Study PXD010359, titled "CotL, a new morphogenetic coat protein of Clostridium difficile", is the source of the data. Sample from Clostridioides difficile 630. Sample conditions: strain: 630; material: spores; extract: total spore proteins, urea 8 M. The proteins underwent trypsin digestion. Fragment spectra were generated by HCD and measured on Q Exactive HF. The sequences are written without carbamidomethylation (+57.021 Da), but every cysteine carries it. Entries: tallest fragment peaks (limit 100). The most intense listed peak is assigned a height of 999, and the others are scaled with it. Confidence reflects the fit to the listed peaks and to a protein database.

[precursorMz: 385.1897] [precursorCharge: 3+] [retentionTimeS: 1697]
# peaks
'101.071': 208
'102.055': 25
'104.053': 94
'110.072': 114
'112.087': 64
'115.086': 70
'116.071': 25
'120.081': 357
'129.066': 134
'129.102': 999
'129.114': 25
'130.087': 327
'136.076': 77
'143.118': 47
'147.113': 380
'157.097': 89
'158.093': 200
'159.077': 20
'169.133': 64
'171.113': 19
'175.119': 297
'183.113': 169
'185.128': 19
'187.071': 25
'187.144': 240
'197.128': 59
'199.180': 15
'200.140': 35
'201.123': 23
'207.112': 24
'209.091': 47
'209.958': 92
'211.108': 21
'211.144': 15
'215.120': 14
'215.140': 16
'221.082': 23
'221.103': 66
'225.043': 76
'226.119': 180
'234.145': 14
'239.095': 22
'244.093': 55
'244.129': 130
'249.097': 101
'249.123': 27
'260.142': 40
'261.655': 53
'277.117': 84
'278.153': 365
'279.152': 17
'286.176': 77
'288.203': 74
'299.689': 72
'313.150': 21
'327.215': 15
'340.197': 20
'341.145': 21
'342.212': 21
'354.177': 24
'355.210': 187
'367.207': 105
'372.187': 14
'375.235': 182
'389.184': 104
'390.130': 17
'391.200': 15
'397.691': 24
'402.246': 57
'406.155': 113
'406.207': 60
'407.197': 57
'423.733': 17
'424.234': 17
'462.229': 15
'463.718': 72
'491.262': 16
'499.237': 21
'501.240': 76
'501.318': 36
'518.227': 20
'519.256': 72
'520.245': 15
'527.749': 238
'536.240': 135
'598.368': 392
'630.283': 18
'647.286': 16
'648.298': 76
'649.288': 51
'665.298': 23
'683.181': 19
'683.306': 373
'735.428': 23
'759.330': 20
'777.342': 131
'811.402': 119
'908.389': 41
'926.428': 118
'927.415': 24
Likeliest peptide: VGADKFEEMK, 0.99
Modifications: none
Chemical formula: C50H80N12O17S
Calculated mass: 1152.5485 Da
Error: -1.1 ppm
Matched intensity: 52%
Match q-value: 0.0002
Neutral mass: 1152.547 Da
Marked peaks: [(147.113, "y1"), (278.153, "y2"), (407.197, "y3"), (536.240, "y4"), (683.306, "y5"), (811.402, "y6"), (406.207, "y6^2"), (926.428, "y7"), (463.718, "y7^2"), (499.237, "y8^2"), (527.749, "y9^2"), (157.097, "b2"), (130.087, "y1-17"), (260.142, "y2-18"), (389.184, "y3-18"), (518.227, "y4-18"), (665.298, "y5-18"), (397.691, "y6-17^2"), (129.102, "a2"), (200.140, "a3"), (101.071, "internal GA-28"), (129.066, "internal GA"), (159.077, "internal AD-28"), (187.071, "internal AD"), (244.093, "internal GAD"), (244.129, "internal DK"), (249.123, "internal FE-28"), (277.117, "internal FE"), (372.187, "internal GADK"), (390.130, "internal EEM"), (391.200, "internal DKF"), (102.055, "imm(E)"), (104.053, "imm(M)"), (120.081, "imm(F)")]